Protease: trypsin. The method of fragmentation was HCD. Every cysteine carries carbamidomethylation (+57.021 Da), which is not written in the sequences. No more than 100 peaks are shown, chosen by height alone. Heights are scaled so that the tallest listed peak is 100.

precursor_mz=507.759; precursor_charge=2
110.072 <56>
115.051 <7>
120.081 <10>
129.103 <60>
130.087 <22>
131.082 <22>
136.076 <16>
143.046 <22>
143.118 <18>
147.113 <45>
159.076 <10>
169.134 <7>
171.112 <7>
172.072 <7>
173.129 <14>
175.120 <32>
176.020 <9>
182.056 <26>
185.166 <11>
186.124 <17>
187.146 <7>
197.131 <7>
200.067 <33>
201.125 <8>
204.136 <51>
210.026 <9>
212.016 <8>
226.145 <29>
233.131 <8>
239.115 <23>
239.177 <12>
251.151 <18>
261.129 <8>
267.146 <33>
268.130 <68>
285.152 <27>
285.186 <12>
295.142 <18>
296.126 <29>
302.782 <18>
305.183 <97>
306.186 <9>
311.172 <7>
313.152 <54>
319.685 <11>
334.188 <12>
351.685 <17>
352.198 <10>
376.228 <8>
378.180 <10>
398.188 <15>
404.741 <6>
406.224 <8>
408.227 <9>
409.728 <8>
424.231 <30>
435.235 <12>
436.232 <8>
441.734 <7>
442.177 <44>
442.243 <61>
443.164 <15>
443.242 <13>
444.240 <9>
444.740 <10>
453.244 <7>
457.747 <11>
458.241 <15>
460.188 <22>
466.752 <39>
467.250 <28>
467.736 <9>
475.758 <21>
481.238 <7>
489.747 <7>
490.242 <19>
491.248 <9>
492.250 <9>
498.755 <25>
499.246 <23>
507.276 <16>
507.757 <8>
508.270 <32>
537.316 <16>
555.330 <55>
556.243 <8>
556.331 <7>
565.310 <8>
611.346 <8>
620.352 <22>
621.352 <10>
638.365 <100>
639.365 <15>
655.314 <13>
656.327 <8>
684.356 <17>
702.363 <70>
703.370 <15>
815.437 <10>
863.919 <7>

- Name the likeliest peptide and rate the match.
  [Formyl]-NGLM[Oxidation]LHTGK
Posterior probability: 85%

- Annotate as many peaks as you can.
  110.072 → H immonium
115.051 → a1
129.103 → y1-H2O
130.087 → y1-NH3
131.082 → internal-TG-CO
143.046 → b1
143.118 → internal-GL-CO
147.113 → y1
159.076 → internal-TG
171.112 → internal-GL
172.072 → a2
182.056 → b2-H2O
186.124 → y2-H2O
200.067 → b2
204.136 → y2
233.131 → internal-LM[Oxidation]-CO
239.115 → internal-HT
251.151 → internal-LH
261.129 → internal-LM[Oxidation]
295.142 → b3-H2O
296.126 → b3-NH3
305.183 → y3
306.186 → y3 iso1
313.152 → b3
319.685 → y6-CH4SO++
334.188 → internal-LHT-H2O
351.685 → y6++
352.198 → internal-LHT
376.228 → y7-CH4SO++
398.188 → internal-M[Oxidation]LH
408.227 → y7++
424.231 → y4-H2O
442.177 → b4-H2O
442.243 → y4
443.164 → b4-NH3
443.242 → y4 iso1
460.188 → b4
475.758 → precursor-CH4SO++
498.755 → precursor-H2O++
499.246 → precursor-NH3++
507.757 → precursor++
537.316 → y5-H2O
555.330 → y5
556.243 → b5-NH3
556.331 → y5 iso1
638.365 → y6-CH4SO
639.365 → y6-CH4SO iso1
684.356 → y6-H2O
702.363 → y6
703.370 → y6 iso1

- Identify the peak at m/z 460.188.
  The signal at m/z 460.188 corresponds to b4, namely the first 4 residues (NGLM), charge 1+.

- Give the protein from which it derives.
  Neurexin-1 (Nrxn1, Q9CS84, Mus musculus), residues 318 to 326 (other genes whose proteins hold it: 5).